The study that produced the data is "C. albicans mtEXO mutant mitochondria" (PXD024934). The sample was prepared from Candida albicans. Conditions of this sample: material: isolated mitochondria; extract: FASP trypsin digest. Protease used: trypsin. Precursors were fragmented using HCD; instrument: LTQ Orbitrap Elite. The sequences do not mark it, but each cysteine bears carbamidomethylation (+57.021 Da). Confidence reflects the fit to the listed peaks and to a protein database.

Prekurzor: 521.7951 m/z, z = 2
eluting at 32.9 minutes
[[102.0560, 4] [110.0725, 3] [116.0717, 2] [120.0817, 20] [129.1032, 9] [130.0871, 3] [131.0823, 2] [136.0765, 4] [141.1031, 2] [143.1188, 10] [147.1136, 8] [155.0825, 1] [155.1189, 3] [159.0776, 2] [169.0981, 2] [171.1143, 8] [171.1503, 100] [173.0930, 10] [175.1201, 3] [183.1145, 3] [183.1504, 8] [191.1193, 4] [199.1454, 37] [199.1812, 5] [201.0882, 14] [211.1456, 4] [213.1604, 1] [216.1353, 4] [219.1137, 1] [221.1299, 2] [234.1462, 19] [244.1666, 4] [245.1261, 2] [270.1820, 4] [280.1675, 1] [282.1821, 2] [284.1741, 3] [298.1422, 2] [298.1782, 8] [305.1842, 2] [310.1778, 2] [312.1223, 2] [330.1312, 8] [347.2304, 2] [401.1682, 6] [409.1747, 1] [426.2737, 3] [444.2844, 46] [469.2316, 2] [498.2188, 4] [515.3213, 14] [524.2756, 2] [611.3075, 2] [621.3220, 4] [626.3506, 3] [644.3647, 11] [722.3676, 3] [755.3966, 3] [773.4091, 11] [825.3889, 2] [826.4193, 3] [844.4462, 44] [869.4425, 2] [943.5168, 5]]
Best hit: VVAEEAPISK (very high, 99%)
Modified residues: none
Intensity explained: 78%
Bonds covered: 9 of 9
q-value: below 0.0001
From protein: Cytochrome b-c1 complex subunit 2, mitochondrial (QCR2, P83782)
Organism: Candida albicans
Precursor neutral mass: 1041.576 Da
Stretches of unproven order: none
Explained peaks:
mz,ion
102.06,imm E
129.10,y1-H2O
130.09,y1-NH3
141.10,int(AP-CO)
147.11,y1
169.10,int(AP)
171.15,a2
173.09,int(AE-CO)
183.15,int(PI-CO)
199.15,b2
201.09,int(AE)
211.15,int(PI)
216.14,y2-H2O
234.15,y2
270.18,b3
280.17,int(PIS-H2O)
282.18,int(API)
298.14,int(EAP)
298.18,int(PIS)
312.12,int(AEE-H2O)
330.13,int(AEE)
347.23,y3
401.17,int(AEEA)
426.27,y4-H2O
444.28,y4
515.32,y5
626.35,y6-H2O
644.36,y6
755.40,y7-H2O
773.41,y7
844.45,y8
943.52,y9
Probable second peptide in the scan: VAFTGSTATGK (2+), giving b2 171.11, y3 305.18, y7 621.32, y8 722.37, y9 869.44